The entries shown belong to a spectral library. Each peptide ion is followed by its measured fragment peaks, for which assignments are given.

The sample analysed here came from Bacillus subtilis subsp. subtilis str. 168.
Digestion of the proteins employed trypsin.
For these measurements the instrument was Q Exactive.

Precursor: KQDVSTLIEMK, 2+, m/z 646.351
104.053 | 9 [imm. M]
110.072 | 7
120.081 | 8
129.102 | 100 [y1-H2O]
130.086 | 21 [y1-NH3]
134.927 | 4
143.118 | 4
147.113 | 30 [y1]
171.113 | 7
171.149 | 57
175.120 | 11
177.102 | 9
199.145 | 29
205.098 | 13
211.418 | 31
220.112 | 4
230.078 | 4
239.150 | 12 [b2-H2O]
240.134 | 16 [b2-NH3]
253.167 | 9
257.160 | 6 [b2]
258.144 | 4
260.144 | 5 [y2-H2O]
278.153 | 38 [y2]
299.135 | 9
329.147 | 5
368.949 | 4
389.185 | 10 [y3-H2O]
407.199 | 9 [y3]
421.089 | 15
520.279 | 10 [y4]
633.361 | 4 [y5]
770.447 | 28
772.419 | 6 [b7]
821.436 | 5 [y7]
974.484 | 14
982.531 | 30
987.538 | 4
1014.527 | 6 [b9]
1035.534 | 34 [y9]
1146.565 | 5 [y10-NH3]
1163.593 | 13 [y10]
1291.703 | 52
Probability correct: 0.99

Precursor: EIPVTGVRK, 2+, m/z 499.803
104.054 | 10
110.072 | 43
118.061 | 3
129.066 | 8
129.103 | 75 [y1-H2O]
130.087 | 33 [y1-NH3]
136.076 | 8
147.060 | 3
147.113 | 41 [y1]
155.119 | 8
169.134 | 64 [internal PV-CO]
170.117 | 3
175.119 | 8
197.129 | 48 [internal PV]
200.139 | 7
211.842 | 18
215.139 | 84 [a2]
218.150 | 14
223.156 | 9
243.133 | 9 [b2]
262.140 | 14
280.679 | 3 [y5++]
298.177 | 7 [internal PVT]
362.180 | 3
364.148 | 4
375.223 | 4
459.304 | 8 [y4]
463.232 | 3
560.259 | 4
560.353 | 65 [y5]
578.274 | 4
604.539 | 3
628.375 | 8
649.313 | 9
659.423 | 14 [y6]
669.324 | 3
749.359 | 8
756.473 | 100 [y7]
797.056 | 3
869.408 | 15
1025.098 | 5
Probability correct: 0.99

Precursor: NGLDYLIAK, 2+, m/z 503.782
102.056 | 14
104.017 | 12
104.053 | 11
110.072 | 24
120.081 | 92
127.050 | 24
129.103 | 94 [y1-H2O]
130.087 | 42 [y1-NH3]
136.076 | 49 [imm. Y]
143.118 | 43
144.077 | 44 [a2]
147.058 | 5
147.113 | 85 [y1]
156.061 | 5
156.079 | 7
157.133 | 11
167.056 | 15
171.077 | 7
171.113 | 16
172.072 | 100 [b2]
175.119 | 30
181.097 | 15
187.108 | 6
192.069 | 30
194.064 | 6
197.129 | 13
199.180 | 9
200.139 | 15 [y2-H2O]
201.123 | 8 [y2-NH3]
204.134 | 33
210.298 | 11
210.323 | 29
215.140 | 41
218.150 | 73 [y2]
223.108 | 28
226.118 | 11
240.134 | 35
243.134 | 11
251.103 | 26
277.154 | 13
279.098 | 38
285.156 | 25 [b3]
289.097 | 9
299.061 | 16
317.219 | 20
331.236 | 47 [y3]
392.180 | 60 [internal LDY]
444.317 | 25 [y4]
485.308 | 5
557.331 | 6
604.317 | 9
607.379 | 30 [y5]
626.623 | 5
674.382 | 6
722.407 | 85 [y6]
765.451 | 23
892.496 | 7
Probability correct: 0.99